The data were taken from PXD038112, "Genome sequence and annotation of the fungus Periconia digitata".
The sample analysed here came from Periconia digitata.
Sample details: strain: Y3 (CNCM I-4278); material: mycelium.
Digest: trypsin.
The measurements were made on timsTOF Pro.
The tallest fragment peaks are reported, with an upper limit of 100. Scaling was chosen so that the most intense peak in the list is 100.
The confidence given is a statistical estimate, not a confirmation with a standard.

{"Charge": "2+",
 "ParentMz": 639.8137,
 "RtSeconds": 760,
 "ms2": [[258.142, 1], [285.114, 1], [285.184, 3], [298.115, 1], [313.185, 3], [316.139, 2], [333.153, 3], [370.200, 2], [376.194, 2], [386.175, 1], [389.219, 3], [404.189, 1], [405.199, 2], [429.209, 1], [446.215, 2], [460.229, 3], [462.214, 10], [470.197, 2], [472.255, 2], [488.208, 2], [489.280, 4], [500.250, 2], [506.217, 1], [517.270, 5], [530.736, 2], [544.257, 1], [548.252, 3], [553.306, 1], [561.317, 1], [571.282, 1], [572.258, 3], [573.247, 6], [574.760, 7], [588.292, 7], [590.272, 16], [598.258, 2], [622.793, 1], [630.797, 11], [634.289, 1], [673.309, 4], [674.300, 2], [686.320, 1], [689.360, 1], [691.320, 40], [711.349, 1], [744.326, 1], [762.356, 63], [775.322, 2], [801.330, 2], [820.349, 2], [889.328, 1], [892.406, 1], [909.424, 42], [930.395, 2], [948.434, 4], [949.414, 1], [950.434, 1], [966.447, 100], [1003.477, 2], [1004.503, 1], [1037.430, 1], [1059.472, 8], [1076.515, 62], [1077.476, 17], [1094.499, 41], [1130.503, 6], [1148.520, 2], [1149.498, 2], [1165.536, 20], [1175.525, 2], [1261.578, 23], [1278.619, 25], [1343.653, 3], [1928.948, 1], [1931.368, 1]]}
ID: LAQGFATQGEEK [0.99]
Calculated monoisotopic mass: 1277.6252 Da; Mass error: -9.6 ppm; Matched intensity: 71%; Bonds covered: 10 of 11; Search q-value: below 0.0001; Protein's organism: Periconia digitata
Peak assignments: 258.142: y2-H2O; 313.185: b3; 333.153: internal QGF; 370.200: b4; 404.189: internal AQGF; 405.199: y3; 446.215: y8-H2O++; 462.214: y4; 489.280: a5; 500.250: b5-NH3; 517.270: b5; 571.282: b6-NH3; 572.258: y5-H2O; 573.247: y5-NH3; 574.760: y11-NH3++; 590.272: y5; 673.309: y6-H2O; 674.300: y6-NH3; 689.360: b7; 691.320: y6; 762.356: y7; 892.406: y8-NH3; 909.424: y8; 948.434: y9-H2O; 949.414: y9-NH3; 966.447: y9; 1003.477: b10; 1077.476: y10-NH3; 1094.499: y10; 1148.520: y11-NH3; 1165.536: y11; 1278.619: prec